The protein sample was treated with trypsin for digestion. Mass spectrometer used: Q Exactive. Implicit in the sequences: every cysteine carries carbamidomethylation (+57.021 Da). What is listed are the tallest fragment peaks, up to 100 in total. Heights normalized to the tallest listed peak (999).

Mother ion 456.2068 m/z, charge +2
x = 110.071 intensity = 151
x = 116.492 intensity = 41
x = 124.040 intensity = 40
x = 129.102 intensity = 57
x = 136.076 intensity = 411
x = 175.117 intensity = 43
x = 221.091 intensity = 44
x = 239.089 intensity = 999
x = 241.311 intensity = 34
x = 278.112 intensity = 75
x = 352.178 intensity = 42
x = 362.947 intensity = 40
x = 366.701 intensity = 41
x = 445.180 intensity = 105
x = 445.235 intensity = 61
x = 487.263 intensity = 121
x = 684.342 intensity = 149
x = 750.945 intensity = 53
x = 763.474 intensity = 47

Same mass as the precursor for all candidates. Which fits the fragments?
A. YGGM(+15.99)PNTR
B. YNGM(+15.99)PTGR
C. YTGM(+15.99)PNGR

A fits best.

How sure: 99%
Ion assignments: {"imm(Y)": 136.076, "y_1": 175.117, "b_2": 221.091, "b_3": 278.112, "y_4": 487.263, "y_7-CH4SO": 684.342}